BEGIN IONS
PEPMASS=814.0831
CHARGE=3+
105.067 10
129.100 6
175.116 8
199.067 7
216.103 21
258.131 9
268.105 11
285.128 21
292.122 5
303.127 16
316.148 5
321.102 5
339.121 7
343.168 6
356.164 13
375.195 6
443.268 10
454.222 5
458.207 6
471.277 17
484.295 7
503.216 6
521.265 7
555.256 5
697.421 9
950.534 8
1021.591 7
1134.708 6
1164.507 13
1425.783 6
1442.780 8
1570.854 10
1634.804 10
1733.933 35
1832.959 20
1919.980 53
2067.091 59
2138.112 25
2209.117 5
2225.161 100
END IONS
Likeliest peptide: SQSAFSVYQQYLANRPVNVLR
Probability correct: 90%
Modifications: none
Chemical formula: C109H170N32O32
Theoretical neutral mass: 2439.2659 Da
Backbone bonds with an ion: 10 of 20
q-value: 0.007
Precursor neutral mass: 2439.227 Da
Order not fixed by the main ion series: S1-Q2, F5-S6, Q10-A13, N14-R15, P16-L20
Assigned peaks: 175.116 = y1; 199.067 = b2-NH3; 303.127 = b3; 484.295 = y8^2; 503.216 = b5-H2O; 697.421 = y6; 950.534 = y8-NH3; 1021.591 = y9-NH3; 1425.783 = y12-NH3; 1442.780 = y12; 1570.854 = y13; 1733.933 = y14; 1832.959 = y15; 2067.091 = y17; 2138.112 = y18; 2225.161 = y19

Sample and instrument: Organism of origin: Canavalia ensiformis. The sample: run type: fraction series; material: leaf; extract: water extract, benzamidine-sepharose affinity eluate (serine protease enriched); fraction: gel band 2. Cleavage enzyme: trypsin. For these measurements the instrument was Q-Tof micro.